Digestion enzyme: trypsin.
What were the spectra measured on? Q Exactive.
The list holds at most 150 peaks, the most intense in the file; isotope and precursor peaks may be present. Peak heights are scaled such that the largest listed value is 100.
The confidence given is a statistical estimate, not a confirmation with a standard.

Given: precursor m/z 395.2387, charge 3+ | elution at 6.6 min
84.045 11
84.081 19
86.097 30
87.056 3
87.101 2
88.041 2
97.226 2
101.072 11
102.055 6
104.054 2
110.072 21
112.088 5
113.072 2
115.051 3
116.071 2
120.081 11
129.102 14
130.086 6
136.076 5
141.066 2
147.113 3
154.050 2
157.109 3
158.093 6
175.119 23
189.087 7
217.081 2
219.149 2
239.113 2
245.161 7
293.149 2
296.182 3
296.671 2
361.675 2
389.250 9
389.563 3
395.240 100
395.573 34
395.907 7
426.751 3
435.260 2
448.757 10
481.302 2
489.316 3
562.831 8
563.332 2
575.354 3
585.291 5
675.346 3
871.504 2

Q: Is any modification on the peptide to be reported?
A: Modifications to report: none.

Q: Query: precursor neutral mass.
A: That works out to 1182.694 Da: (m/z − 1.00728) × 3.

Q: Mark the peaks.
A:
395.24  precursor+++
395.57  precursor+++ iso1
86.10  L/I immonium
175.12  y1
84.05  Q-NH3 immonium
101.07  Q immonium
448.76  b8++
389.25  y3
395.91  precursor+++ iso2
158.09  y1-NH3
112.09  R-NH3 immonium
389.56  precursor-NH3+++
157.11  b2++
575.35  y5
296.18  b2-NH3
871.50  y8
87.10  L/I immonium iso1
481.30  b4
296.67  b5-NH3++

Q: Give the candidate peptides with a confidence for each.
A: RRPAQSVTLR
Chance of being right: 99%
Other possibilities: none